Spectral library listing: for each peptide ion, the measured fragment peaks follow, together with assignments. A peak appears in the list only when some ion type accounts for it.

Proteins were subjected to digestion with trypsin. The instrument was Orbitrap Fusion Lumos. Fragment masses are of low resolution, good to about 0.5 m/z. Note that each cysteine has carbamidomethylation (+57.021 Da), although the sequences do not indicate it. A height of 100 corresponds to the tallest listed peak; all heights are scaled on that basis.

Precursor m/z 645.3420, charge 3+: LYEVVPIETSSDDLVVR
175.3 / 10 y1
274.3 / 9 y2
277.3 / 19 b2
373.4 / 15 y3
477.3 / 11 a4
486.5 / 23 y4
496.3 / 10 y9^2
505.4 / 42 b4
506.5 / 9 b4 isotope
576.4 / 18 a5
586.5 / 8 b5-H2O
601.5 / 37 y5
602.4 / 11 y5 isotope
604.4 / 47 b5
617.4 / 21 y11^2
657.1 / 58 y12-H2O^2
665.9 / 20 y12^2
701.5 / 27 b6
715.5 / 14 y13^2
716.5 / 53 y6
781.4 / 11 b14^2
785.5 / 10 y7-H2O
803.5 / 97 y7
814.6 / 17 b7
829.5 / 10 y15^2
890.5 / 94 y8
943.6 / 15 b8
991.6 / 100 y9
1120.6 / 76 y10
1233.7 / 14 y11
1330.7 / 28 y12
Reliability: very strong, 99%

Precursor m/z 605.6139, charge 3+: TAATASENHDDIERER
173.0 / 9 b2
244.2 / 4 b3
524.7 / 6 y13^3
535.4 / 3 y8^2
548.4 / 9 b11-H2O^2 or y14^3
592.2 / 6 y9^2
599.9 / 9 parent-H2O^3
657.0 / 4 y10^2
700.5 / 28 y11^2
736.1 / 37 y12^2
777.5 / 5 y13-H2O^2
786.6 / 53 y13^2
813.1 / 17 y14-H2O^2
817.4 / 4 y6
822.1 / 100 y14^2
848.6 / 3 y15-H2O^2
857.7 / 10 y15^2
Reliability: very strong, 99%

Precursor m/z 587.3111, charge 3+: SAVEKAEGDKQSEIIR
159.0 / 12 b2
175.1 / 4 y1
240.1 / 5 b3-H2O
258.1 / 11 b3
288.2 / 4 y2
387.2 / 5 b4
401.4 / 8 y3
437.5 / 18 y7^2
498.3 / 4 b5-NH3
523.4 / 16 y9^2
530.4 / 9 y4
534.9 / 50 y14^3
558.5 / 21 y15^3
563.5 / 12 b11-H2O^2
572.5 / 18 b11^2
578.9 / 11 y10-H2O^2
581.6 / 53 parent-H2O^3
617.4 / 65 y5
623.3 / 43 y11^2
687.6 / 59 y12^2
715.4 / 13 b7
737.0 / 5 b14^2
743.2 / 36 y13-H2O^2
745.5 / 45 y6
752.1 / 92 y13^2
801.7 / 100 y14^2
837.2 / 7 y15^2
873.6 / 9 y7
887.5 / 21 b9
1015.5 / 21 b10
1045.6 / 9 y9
1174.7 / 7 y10
1245.7 / 7 y11
Reliability: very strong, 99%

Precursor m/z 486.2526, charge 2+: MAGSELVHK
175.1 / 23 a2
203.1 / 15 b2
260.1 / 4 b3
266.2 / 5 y2-H2O
284.2 / 17 y2
383.3 / 6 y3
384.4 / 2 y3 isotope
385.4 / 8 y7^2
420.9 / 17 y8^2
458.3 / 5 b5-H2O
496.4 / 6 y4
589.3 / 2 b6
625.4 / 7 y5
626.6 / 2 y5 isotope
688.4 / 2 b7
694.4 / 8 y6-H2O
712.5 / 13 y6
751.5 / 9 y7-H2O
769.4 / 100 y7
822.5 / 8 y8-H2O
825.5 / 4 b8
840.5 / 85 y8
Reliability: very strong, 99%